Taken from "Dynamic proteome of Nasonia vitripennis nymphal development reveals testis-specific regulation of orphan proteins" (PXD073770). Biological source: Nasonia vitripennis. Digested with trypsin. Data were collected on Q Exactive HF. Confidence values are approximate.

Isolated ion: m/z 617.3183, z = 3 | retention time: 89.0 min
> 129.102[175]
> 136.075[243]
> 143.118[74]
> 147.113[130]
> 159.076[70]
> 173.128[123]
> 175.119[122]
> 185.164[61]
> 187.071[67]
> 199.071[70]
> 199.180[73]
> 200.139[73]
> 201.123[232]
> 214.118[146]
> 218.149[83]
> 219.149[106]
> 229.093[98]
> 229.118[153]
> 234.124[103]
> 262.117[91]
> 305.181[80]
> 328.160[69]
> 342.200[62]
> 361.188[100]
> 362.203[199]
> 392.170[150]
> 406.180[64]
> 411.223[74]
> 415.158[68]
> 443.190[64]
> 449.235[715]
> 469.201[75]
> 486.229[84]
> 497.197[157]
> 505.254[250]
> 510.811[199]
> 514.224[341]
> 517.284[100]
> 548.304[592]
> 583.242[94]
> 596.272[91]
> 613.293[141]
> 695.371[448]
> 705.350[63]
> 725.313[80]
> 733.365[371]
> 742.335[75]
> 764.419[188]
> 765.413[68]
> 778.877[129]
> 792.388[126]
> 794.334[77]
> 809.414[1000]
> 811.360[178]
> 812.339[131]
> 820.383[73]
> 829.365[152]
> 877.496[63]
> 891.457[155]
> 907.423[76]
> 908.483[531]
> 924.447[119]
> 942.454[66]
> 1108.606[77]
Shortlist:
  ADNNVVESIVNFVSGSAK - 0.90
Mods: none | Chemical formula: C79H128N22O29 | Calculated monoisotopic mass: 1848.9218 Da | Error: +6.1 ppm | Share of listed intensity explained: 70% | Source protein: Glucosidase II subunit alpha (A0A7M6URH4) | Residues: 312-329 | Taxon: Nasonia vitripennis | Order not fixed by the main ion series: A1-D2
Marked peaks: 129.102 y1-18, 147.113 y1, 159.076 a2, 187.071 b2, 200.139 y2-18, 201.123 y2-17, 214.118 internal NV, 218.149 y2, 229.093 internal NN, 229.118 internal VE, 234.124 internal NF-28, 262.117 internal NF, 305.181 y3, 328.160 internal NNV, 361.188 internal VNF, 362.203 y4, 415.158 b4, 443.190 internal DNNV, 449.235 y5, 486.229 a5, 497.197 b5-17, 514.224 b5, 548.304 y6, 596.272 b6-17, 613.293 b6, 695.371 y7, 725.313 b7-17, 742.335 b7, 792.388 y8-17, 809.414 y8, 811.360 b8-18, 812.339 b8-17, 829.365 b8, 891.457 y9-17, 908.483 y9, 924.447 b9-18, 942.454 b9, 1108.606 y11